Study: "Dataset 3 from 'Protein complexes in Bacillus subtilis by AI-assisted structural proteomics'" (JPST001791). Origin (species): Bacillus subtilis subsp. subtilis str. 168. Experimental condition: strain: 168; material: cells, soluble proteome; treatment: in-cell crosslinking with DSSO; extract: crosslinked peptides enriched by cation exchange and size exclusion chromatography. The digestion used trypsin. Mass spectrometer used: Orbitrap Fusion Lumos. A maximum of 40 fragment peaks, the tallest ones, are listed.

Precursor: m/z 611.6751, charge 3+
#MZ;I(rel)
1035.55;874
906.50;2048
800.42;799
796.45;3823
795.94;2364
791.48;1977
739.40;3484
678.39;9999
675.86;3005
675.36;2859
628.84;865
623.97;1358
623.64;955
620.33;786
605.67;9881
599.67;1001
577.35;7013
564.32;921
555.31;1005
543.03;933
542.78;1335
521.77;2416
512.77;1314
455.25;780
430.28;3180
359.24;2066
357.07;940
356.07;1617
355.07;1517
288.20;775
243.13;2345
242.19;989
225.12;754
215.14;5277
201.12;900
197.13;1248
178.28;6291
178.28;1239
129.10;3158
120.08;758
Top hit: EILKGEKEDITFAALR (99%)
Modified residues: none; Elemental formula: C82H137N21O26; Calculated monoisotopic mass: 1832.0044 Da; Backbone bonds with an ion: 11 of 15; Species: Bacillus subtilis; Stretches of unproven order: E1-I2, G5-K7, L15-R16
Explained peaks:
120.08: imm(F)
215.14: a2
225.12: b2-H2O
242.19: LK internal
243.13: b2
288.20: y2
359.24: y3
430.28: y4
455.25: b8-H2O²⁺
512.77: b9-H2O²⁺
521.77: b9²⁺
577.35: y5
605.67: parent-H2O³⁺
628.84: b11²⁺
675.36: y12²⁺
675.86: y12²⁺ iso1
678.39: y6
739.40: y13²⁺
791.48: y7
795.94: y14²⁺
796.45: y14²⁺ iso1
906.50: y8
1035.55: y9